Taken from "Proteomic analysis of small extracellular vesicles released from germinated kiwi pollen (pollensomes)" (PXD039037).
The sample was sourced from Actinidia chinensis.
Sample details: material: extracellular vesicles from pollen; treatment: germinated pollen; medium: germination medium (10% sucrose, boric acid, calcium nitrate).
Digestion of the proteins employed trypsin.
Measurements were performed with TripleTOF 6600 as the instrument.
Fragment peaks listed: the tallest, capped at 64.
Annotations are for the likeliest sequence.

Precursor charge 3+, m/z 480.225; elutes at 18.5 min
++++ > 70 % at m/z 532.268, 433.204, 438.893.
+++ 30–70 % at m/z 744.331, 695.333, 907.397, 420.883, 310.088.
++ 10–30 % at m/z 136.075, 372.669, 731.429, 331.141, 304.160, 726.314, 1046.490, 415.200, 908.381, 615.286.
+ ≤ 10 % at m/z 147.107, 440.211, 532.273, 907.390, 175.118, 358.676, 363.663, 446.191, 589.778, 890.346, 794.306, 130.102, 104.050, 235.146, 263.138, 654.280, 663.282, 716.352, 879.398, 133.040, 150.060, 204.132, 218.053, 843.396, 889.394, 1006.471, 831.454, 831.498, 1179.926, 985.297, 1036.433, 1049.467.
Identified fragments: 136.075 = imm Y, 175.118 = y1, 235.146 = YV-CO internal, 263.138 = YV internal, 304.160 = y2, 363.663 = b6-H2O²⁺, 372.669 = b6²⁺, 415.200 = y3-H2O, 433.204 = y3, 532.273 = y4, 615.286 = b5, 654.280 = y10-H2O²⁺, 663.282 = y10²⁺, 695.333 = y5, 726.314 = b6-H2O, 744.331 = b6, 879.398 = a7, 889.394 = b7-H2O, 907.397 = b7, 1006.471 = b8
Likeliest peptide: LYHNSEYVEER
Posterior probability: 99%
Also possible: n/a
Chemical formula: C63H91N17O22; Share of listed intensity explained: 50%; Bond coverage: 7 of 10; Neutral mass: 1437.653 Da; Order taken from the database: Y2-S5